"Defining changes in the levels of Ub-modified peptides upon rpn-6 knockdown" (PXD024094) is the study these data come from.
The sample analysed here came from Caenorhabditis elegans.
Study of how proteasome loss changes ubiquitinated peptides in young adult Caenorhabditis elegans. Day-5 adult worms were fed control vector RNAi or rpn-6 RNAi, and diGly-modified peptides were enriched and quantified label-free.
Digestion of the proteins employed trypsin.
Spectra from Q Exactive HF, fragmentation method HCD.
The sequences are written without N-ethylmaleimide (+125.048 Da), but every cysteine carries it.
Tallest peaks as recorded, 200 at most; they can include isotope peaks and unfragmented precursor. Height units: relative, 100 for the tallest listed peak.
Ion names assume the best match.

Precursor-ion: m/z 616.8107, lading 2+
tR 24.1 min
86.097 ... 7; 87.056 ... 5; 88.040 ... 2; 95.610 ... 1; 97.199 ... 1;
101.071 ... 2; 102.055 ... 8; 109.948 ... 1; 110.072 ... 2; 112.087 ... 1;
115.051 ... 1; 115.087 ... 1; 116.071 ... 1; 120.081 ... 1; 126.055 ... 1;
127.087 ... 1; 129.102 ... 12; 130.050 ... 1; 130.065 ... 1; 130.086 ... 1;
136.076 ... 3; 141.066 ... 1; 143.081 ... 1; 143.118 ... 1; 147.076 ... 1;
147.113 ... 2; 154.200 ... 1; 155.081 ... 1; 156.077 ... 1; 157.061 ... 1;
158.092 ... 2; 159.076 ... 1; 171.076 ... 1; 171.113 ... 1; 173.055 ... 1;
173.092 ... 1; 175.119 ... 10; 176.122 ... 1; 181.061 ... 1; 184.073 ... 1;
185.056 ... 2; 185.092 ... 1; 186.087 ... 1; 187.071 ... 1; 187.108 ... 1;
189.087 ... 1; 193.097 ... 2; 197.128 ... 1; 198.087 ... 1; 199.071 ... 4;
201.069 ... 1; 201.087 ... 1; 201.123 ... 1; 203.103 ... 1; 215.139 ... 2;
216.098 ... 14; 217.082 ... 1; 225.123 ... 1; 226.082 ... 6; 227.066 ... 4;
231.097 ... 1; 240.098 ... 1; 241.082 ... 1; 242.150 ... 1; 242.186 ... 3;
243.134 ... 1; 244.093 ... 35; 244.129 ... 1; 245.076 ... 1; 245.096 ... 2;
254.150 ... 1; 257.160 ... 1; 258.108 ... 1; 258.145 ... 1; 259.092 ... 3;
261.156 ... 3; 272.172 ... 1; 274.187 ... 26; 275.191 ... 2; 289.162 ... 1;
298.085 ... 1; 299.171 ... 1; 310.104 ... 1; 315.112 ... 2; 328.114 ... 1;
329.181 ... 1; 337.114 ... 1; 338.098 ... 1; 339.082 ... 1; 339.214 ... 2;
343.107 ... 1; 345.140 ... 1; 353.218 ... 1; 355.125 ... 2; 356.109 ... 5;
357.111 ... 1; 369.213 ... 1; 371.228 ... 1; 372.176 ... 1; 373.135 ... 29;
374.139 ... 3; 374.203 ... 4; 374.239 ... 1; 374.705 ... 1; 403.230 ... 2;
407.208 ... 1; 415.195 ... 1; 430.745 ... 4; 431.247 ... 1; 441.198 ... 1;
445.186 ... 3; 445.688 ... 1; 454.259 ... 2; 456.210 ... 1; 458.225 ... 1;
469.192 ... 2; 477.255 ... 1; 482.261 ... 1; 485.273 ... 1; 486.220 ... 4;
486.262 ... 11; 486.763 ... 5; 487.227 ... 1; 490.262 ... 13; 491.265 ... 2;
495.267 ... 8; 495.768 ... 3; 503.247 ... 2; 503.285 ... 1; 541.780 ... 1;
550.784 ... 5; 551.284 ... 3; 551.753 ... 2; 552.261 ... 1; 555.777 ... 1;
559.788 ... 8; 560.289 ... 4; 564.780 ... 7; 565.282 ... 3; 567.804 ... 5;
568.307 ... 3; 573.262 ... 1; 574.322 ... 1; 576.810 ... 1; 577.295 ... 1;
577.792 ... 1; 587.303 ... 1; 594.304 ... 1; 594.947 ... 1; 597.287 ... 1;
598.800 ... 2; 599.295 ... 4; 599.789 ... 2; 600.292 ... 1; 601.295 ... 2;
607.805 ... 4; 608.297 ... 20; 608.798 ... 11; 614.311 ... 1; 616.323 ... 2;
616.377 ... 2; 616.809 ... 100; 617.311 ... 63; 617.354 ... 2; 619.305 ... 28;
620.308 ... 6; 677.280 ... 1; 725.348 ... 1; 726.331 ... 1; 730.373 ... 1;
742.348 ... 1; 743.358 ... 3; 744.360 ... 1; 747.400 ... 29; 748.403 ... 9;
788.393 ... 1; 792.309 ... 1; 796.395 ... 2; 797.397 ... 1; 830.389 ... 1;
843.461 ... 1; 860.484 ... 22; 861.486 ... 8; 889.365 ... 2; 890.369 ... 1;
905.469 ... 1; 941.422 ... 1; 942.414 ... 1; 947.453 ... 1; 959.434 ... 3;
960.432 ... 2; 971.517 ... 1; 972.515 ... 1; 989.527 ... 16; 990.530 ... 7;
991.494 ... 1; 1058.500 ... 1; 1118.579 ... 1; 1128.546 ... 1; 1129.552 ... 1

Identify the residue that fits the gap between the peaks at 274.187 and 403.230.
The residue mass of glutamate (E) is 129.043, which matches the gap of 129.043.

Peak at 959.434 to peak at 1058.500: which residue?
The separation is 99.066, consistent with valine (V) at residue mass 99.068.

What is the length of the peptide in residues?
Residue count: 10.

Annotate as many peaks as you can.
ion	m/z
imm(L/I)	86.097
a(1)	87.056
imm(E)	102.055
imm(R-NH3)	112.087
y(1)-NH3	158.092
y(1)	175.119
y(1) isotope	176.122
ES-CO internal	189.087
ES-H2O internal	199.071
EL-CO internal	215.139
a(2)	216.098
ES internal	217.082
EL-H2O internal	225.123
b(2)-H2O	226.082
b(2)-NH3	227.066
EE-CO internal	231.097
EE-H2O internal	241.082
LK internal	242.186
EL internal	243.134
b(2)	244.093
b(2) isotope	245.096
y(2)-NH3	257.160
KE internal	258.145
EE internal	259.092
y(2)	274.187
y(2) isotope	275.191
a(3)	345.140
ELK-H2O internal	353.218
b(3)-H2O	355.125
b(3)-NH3	356.109
b(3)-NH3 isotope	357.111
ELK internal	371.228
EEL internal	372.176
b(3)	373.135
b(3) isotope	374.139
y(6)(2+)	374.203
y(6)(2+) isotope	374.705
y(3)	403.230
y(7)(2+)	430.745
y(7)(2+) isotope	431.247
a(4)	458.225
b(4)-NH3	469.192
b(4)	486.220
y(8)-H2O(2+)	486.262
y(8)-H2O(2+) isotope	486.763
b(4) isotope	487.227
y(4)	490.262
y(4) isotope	491.265
y(8)(2+)	495.267
y(8)(2+) isotope	495.768
y(9)-H2O(2+)	550.784
y(9)-H2O(2+) isotope	551.284
y(9)(2+)	559.788
y(9)(2+) isotope	560.289
b(5)-NH3	597.287
y(5)-H2O	601.295
precursor-H2O(2+)	607.805
precursor-NH3(2+)	608.297
precursor-NH3(2+) isotope	608.798
b(5)	614.311
precursor(2+)	616.809
precursor(2+) isotope	617.311
y(5)	619.305
y(5) isotope	620.308
b(6)-H2O	725.348
b(6)-NH3	726.331
y(6)-NH3	730.373
b(6)	743.358
b(6) isotope	744.360
y(6)	747.400
y(6) isotope	748.403
b(7)	830.389
y(7)-NH3	843.461
y(7)	860.484
y(7) isotope	861.486
b(8)-H2O	941.422
b(8)-NH3	942.414
b(8)	959.434
b(8) isotope	960.432
y(8)-H2O	971.517
y(8)-H2O isotope	972.515
y(8)	989.527
y(8) isotope	990.530
b(9)	1058.500
y(9)	1118.579

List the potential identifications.
NEELKESEVR
ID confidence: confident

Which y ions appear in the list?
y1, y2, y3, y4, y5, y6, y7, y8 and y9.